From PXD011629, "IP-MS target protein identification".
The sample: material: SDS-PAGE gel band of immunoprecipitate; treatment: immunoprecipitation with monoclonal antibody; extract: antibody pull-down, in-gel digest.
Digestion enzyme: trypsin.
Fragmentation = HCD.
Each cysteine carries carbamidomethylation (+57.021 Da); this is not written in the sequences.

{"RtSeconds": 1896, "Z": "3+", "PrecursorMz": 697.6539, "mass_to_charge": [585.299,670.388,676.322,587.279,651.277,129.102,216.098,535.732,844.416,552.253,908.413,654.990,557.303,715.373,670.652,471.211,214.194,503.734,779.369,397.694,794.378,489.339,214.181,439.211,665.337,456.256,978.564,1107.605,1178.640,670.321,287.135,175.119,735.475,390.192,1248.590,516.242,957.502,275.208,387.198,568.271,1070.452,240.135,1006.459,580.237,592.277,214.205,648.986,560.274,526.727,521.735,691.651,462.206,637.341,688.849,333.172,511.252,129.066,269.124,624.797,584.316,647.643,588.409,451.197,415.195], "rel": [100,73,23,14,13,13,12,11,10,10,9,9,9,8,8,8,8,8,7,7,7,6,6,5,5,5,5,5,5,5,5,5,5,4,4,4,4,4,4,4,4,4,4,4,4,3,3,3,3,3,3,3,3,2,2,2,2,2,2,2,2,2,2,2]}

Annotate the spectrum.
y1 175.119, b2-NH3 269.124, y2-NH3 287.135, b5++ 333.172, a3 387.198, y6++ 390.192, b6++ 397.694, b3 415.195, y3 451.197, b7-H2O++ 462.206, b7++ 471.211, y8++ 511.252, y4-CH4SO 516.242, b8-H2O++ 526.727, b8++ 535.732, b4 552.253, y4 580.237, y5-CH4SO 587.279, b9++ 592.277, a5 637.341, y5 651.277, b5 665.337, p-CH4SO+++ 676.322, p-H2O+++ 691.651, y6-CH4SO 715.373, y6 779.369, b6 794.378, y7-CH4SO 844.416, y7 908.413, y8-CH4SO 957.502, b8-CH4SO 1006.459, b8 1070.452, b10-CH4SO 1248.590

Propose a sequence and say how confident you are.
EREHLEM(ox)ELEKAEM(ox)ER
Reliability: very strong, 99%
Probable co-eluting peptide: TNAENEFVTIKK [z=2] - b2 216.098, y2 275.208, y4 489.339, y5 588.409, y6 735.475, y8 978.564, y9 1107.605, y10 1178.640